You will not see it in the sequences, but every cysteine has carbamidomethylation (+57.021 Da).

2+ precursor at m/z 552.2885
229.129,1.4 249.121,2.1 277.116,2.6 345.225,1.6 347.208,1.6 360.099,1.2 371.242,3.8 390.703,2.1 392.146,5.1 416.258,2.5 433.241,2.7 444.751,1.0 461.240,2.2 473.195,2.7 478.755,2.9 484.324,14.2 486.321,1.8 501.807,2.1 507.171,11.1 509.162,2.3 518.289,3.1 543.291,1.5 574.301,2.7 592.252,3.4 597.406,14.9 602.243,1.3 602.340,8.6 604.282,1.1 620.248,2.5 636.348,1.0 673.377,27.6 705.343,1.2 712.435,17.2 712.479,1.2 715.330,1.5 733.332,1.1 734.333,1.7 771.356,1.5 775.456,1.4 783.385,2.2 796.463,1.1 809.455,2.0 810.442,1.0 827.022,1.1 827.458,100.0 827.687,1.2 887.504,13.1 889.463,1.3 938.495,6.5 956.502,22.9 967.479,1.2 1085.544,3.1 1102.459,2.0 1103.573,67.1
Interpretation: FEPGHFK(+86.04)R
Match confidence: fairly high
Chemical formula: C52H74N14O13; Intensity explained: 62%; Cleavages seen: 4 of 7; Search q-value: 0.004; Measured neutral mass: 1102.562 Da; Residues whose order the peaks leave open: P3-G4, H5-F6, K7-R8
Matched peaks:
249.121 → a2
277.116 → b2
371.242 → y2-H2O
478.755 → y7 2+
543.291 → precursor-H2O 2+
673.377 → y4
715.330 → b6
810.442 → y6-NH3
827.458 → y6
938.495 → y7-H2O
956.502 → y7
1103.573 → precursor

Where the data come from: This sample is of Mus musculus origin. Experimental condition: material: kidney. Digestion enzyme: trypsin. Data were collected on timsTOF Pro. Note that fragments of known charge are reported as if singly charged.